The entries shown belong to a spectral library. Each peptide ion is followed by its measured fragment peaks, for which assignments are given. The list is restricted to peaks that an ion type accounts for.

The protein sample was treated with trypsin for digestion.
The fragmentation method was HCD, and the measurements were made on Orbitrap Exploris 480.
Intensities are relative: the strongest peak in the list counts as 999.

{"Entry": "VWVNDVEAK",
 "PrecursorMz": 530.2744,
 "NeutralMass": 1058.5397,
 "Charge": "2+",
 "mz": [129.101, 130.085, 147.112, 159.090, 173.091, 186.122, 201.086, 201.122, 214.117, 218.148, 230.076, 258.159, 286.153, 329.144, 329.183, 344.145, 347.191, 385.220, 428.214, 446.259, 472.226, 515.223, 561.284, 658.304, 675.326, 774.394, 960.477],
 "intensity": [579, 160, 332, 277, 40, 33, 33, 86, 45, 278, 108, 797, 500, 367, 153, 37, 186, 41, 64, 184, 66, 35, 116, 66, 495, 999, 213],
 "assignment": ["y1-H2O", "y1-NH3", "y1", "immonium W", "internal EA-CO", "internal VN-CO", "internal EA", "y2-NH3", "internal VN", "y2", "internal ND", "a2", "b2", "internal VND", "y3-H2O", "internal DVE", "y3", "b3", "internal VNDV", "y4", "y8-NH3++", "internal WVND", "y5", "y6-NH3", "y6", "y7", "y8"]}
Est. probability: 99%

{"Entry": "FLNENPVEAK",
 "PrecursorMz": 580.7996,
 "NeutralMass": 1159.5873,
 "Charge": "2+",
 "mz": [120.080, 129.102, 130.086, 147.112, 169.133, 197.128, 201.123, 216.098, 218.150, 233.164, 244.093, 261.159, 326.172, 329.183, 347.192, 358.137, 397.208, 543.313, 657.358, 786.397, 883.417, 900.439, 1013.528],
 "intensity": [999, 350, 103, 170, 67, 71, 145, 40, 97, 605, 122, 134, 87, 89, 64, 48, 58, 307, 112, 100, 66, 344, 46],
 "assignment": ["immonium F", "y1-H2O", "y1-NH3", "y1", "internal PV-CO", "internal PV", "y2-NH3", "internal NE-CO", "y2", "a2", "internal NE", "b2", "internal PVE", "y6++", "y3", "internal NEN", "internal PVEA", "y5", "y6", "y7", "y8-NH3", "y8", "y9"]}
Est. probability: 99%

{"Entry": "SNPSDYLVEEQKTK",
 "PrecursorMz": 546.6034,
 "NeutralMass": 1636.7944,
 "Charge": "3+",
 "mz": [129.102, 130.086, 136.075, 147.113, 157.096, 174.087, 184.072, 185.055, 185.091, 202.082, 230.150, 248.160, 257.161, 258.108, 277.155, 279.097, 282.108, 300.118, 366.127, 372.697, 376.254, 381.700, 392.181, 431.237, 463.180, 479.580, 486.298, 487.773, 504.315, 569.307, 576.264, 615.340, 626.824, 633.355, 647.225, 670.334, 675.332, 718.865, 744.385, 762.397, 843.459, 861.467, 974.544, 1137.611, 1252.641, 1339.658],
 "intensity": [634, 139, 357, 315, 236, 264, 66, 657, 252, 999, 88, 296, 95, 60, 63, 120, 260, 862, 191, 120, 137, 83, 92, 103, 512, 146, 80, 78, 188, 182, 504, 121, 66, 324, 79, 201, 142, 451, 216, 873, 61, 942, 417, 177, 176, 233],
 "assignment": ["y1-H2O", "y1-NH3", "immonium Y", "y1", "internal PS-CO", "a2", "b2-H2O", "b2-NH3", "internal PS", "b2", "y2-H2O", "y2", "internal QK", "internal EQ", "internal YL", "internal DY", "b3-NH3", "internal PSD", "internal SDY", "y6-H2O++", "y3", "y6++", "internal DYL", "y7++", "internal PSDY", "y12+++", "y4-H2O", "y8++", "y4", "y9++", "internal PSDYL", "y5-H2O", "y10++", "y5", "b6-NH3", "y11++", "internal PSDYLV", "y12++", "y6-H2O", "y6", "y7-H2O", "y7", "y8", "y9", "y10", "y11"]}
Est. probability: 99%

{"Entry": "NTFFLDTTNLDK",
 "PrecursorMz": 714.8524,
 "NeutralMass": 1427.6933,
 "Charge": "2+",
 "mz": [120.080, 129.102, 130.086, 147.113, 188.103, 198.087, 216.097, 262.139, 267.149, 295.144, 345.153, 363.165, 489.265, 590.316, 606.286, 691.361, 806.389, 919.470, 1066.540, 1213.602],
 "intensity": [999, 637, 145, 290, 314, 246, 423, 84, 122, 71, 154, 167, 119, 95, 71, 202, 345, 424, 377, 218],
 "assignment": ["immonium F", "y1-H2O", "y1-NH3", "y1", "a2", "b2-H2O", "b2", "y2", "internal FF-CO", "internal FF", "b3-H2O", "b3", "y4", "y5", "b5-NH3", "y6", "y7", "y8", "y9", "y10"]}
Est. probability: 99%

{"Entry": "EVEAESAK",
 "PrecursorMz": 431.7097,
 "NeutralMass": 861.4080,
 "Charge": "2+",
 "mz": [129.102, 130.086, 131.081, 147.112, 159.076, 173.091, 183.077, 199.071, 200.139, 201.087, 201.123, 211.107, 217.082, 218.149, 229.117, 270.108, 287.171, 288.119, 305.181, 312.118, 330.130, 340.148, 359.155, 411.189, 416.213, 434.223, 487.253, 505.260, 616.291, 634.302, 733.366],
 "intensity": [550, 257, 26, 582, 36, 119, 204, 56, 46, 202, 999, 415, 48, 327, 96, 104, 33, 61, 758, 123, 37, 179, 35, 36, 261, 364, 35, 773, 602, 901, 68],
 "assignment": ["y1-H2O", "y1-NH3", "internal SA-CO", "y1", "internal SA", "internal EA-CO", "internal EA-H2O", "internal ES-H2O", "y2-H2O", "internal EA", "a2", "b2-H2O", "internal ES", "y2", "b2", "internal AES-H2O", "y3-H2O", "internal AES", "y3", "internal EAE-H2O", "internal EAE", "b3-H2O", "internal AESA", "b4-H2O", "y4-H2O", "y4", "y5-H2O", "y5", "y6-H2O", "y6", "y7"]}
Est. probability: 99%